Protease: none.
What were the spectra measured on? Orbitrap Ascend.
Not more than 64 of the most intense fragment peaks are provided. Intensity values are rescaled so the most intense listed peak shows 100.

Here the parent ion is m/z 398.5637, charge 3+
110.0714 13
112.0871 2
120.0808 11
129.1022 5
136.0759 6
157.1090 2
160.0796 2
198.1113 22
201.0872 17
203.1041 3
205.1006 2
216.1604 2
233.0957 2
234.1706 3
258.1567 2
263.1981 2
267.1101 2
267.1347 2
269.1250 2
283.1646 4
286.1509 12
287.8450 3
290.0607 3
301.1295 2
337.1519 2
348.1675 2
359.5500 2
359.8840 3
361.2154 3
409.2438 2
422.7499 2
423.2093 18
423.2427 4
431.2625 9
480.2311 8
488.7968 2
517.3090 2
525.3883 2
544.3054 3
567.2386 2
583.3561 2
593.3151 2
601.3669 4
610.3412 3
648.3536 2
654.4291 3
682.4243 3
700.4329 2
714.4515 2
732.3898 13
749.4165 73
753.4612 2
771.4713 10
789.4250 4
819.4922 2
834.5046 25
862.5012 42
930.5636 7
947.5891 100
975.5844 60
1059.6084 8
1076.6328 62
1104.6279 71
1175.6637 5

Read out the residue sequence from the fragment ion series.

The 3+ precursor ion, m/z 398.5637, has neutral mass 1192.669 Da.

y series, read from the C-terminus, starting from water plus a proton (19.018):
y? 601.3669: +582.3491 = a stretch that the mass alone does not identify
y? 714.4515: +113.0846 = L/I
y? 771.4713: +57.0198 = G
Step from the final y ion to the whole peptide (MH+): 422.21 = a stretch that the mass alone does not identify

For the b series, read from the N-terminus and start from a proton (1.007):
b2 286.1509: +285.1436 = a gap that could be E + R, or V + W
b3 423.2093: +137.0584 = H
b4 480.2311: +57.0218 = G
b5 593.3151: +113.0840 = L/I
b6 749.4165: +156.1014 = R
b7 862.5012: +113.0847 = L/I
b8 975.5844: +113.0832 = L/I
b9 1104.6279: +129.0435 = E
Difference between MH+ less water and the last b ion: 71.04 = A

Result: <gap 285.1436>HGLRLLEA, incomplete where a mass is shown. Read L as L or I.

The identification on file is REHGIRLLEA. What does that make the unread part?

RE weighs 285.144, for the gap of 285.1436.
Its calculated mass is 1192.668 Da, and the precursor gives 1192.669.

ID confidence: very high, 99%
Marked peaks:
- H immonium, 110.0714
- R-NH3 immonium, 112.0871
- y2-H2O, 201.0872
- b3-H2O^2, 203.1041
- a2, 258.1567
- EH internal, 267.1101
- b2-NH3, 269.1250
- b2, 286.1509
- b7-H2O^2, 422.7499
- b3, 423.2093
- b7-NH3^2, 423.2427
- b4, 480.2311
- b9-NH3^2, 544.3054
- y5-H2O, 583.3561
- b5, 593.3151
- y5, 601.3669
- y6, 714.4515
- b6-NH3, 732.3898
- b6, 749.4165
- y7-H2O, 753.4612
- y7, 771.4713
- a7, 834.5046
- b7, 862.5012
- a8, 947.5891
- b8, 975.5844
- a9, 1076.6328
- b9, 1104.6279